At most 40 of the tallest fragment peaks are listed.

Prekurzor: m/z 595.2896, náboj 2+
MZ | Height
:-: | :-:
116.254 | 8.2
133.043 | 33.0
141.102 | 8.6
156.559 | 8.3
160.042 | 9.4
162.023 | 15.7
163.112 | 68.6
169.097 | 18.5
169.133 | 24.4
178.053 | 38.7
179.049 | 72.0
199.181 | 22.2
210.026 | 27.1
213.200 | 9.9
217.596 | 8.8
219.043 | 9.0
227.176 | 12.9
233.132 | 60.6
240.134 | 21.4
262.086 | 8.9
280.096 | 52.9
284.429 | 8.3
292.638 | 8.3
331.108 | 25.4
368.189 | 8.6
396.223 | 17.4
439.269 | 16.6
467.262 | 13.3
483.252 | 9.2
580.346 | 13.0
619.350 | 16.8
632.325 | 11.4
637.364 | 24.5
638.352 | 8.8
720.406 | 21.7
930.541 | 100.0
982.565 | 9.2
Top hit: APAAGVLGLC(cam)TC(cam)
Assignment confidence: almost certain
Could also be: none in contention
Molecular formula: C49H84N14O16S2 | Bond coverage: 8 of 11 | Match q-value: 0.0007 | Specificity: one end was not made by the enzyme | Order not shown by the fragments: A1-P2, A4-G5, L9-C10
Labelled peaks: [(133.043, "Imm-C(cam)"), (141.102, "a2"), (169.097, "b2"), (179.049, "y1"), (240.134, "b3"), (262.086, "y2-18"), (280.096, "y2"), (368.189, "b5"), (396.223, "internal PAAGV"), (439.269, "a6"), (467.262, "b6"), (580.346, "b7"), (619.350, "b8-18"), (637.364, "b8")]

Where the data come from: Peptides were produced with trypsin as the protease. Note that the data were acquired on Q Exactive with HCD fragmentation.